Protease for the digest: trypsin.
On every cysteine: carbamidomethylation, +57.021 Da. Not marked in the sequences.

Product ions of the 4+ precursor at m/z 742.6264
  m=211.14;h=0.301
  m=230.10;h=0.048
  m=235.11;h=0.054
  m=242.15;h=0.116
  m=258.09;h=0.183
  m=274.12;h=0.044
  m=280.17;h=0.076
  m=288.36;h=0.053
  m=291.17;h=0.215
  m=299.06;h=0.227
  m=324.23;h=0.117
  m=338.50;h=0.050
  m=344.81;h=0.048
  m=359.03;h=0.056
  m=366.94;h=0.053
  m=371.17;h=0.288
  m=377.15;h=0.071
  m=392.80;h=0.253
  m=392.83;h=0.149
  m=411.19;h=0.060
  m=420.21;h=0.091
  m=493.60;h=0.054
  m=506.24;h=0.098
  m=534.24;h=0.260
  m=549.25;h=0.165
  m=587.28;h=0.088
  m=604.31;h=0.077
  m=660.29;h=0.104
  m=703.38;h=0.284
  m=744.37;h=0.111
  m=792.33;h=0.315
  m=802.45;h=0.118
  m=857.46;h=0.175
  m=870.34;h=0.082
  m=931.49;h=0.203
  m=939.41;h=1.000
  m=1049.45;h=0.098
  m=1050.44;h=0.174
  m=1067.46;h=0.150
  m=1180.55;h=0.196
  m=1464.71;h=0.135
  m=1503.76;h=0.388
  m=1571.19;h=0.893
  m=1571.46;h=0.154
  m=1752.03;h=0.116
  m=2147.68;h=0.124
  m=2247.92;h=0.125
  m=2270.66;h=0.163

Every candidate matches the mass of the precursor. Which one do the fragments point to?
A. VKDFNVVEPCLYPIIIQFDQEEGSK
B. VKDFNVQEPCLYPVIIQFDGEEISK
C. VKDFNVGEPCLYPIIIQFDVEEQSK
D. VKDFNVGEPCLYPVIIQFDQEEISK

A, namely VKDFNVVEPCLYPIIIQFDQEEGSK. b and y ion matches: 14 for A, 2 for B, 2 for C and 2 for D.

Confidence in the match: 0.99
Peak labels: y3 = 291.17, y4 = 420.21, y5 = 549.25, y7 = 792.33, y8 = 939.41, y9 = 1067.46, y9²⁺ = 534.24, y10 = 1180.55, y13 = 1503.76, b5 = 604.31, b6 = 703.38, b7 = 802.45, b8 = 931.49, b12 = 1464.71, y6-NH3 = 660.29, y9-H2O = 1049.45, y9-NH3 = 1050.44, b2-NH3 = 211.14, b5-NH3 = 587.28, int. PC-CO = 230.10, int. IQ = 242.15, int. PC = 258.09, int. CL = 274.12, int. PII = 324.23, int. PCL = 371.17, int. DFN = 377.15, int. PCLYPI = 744.37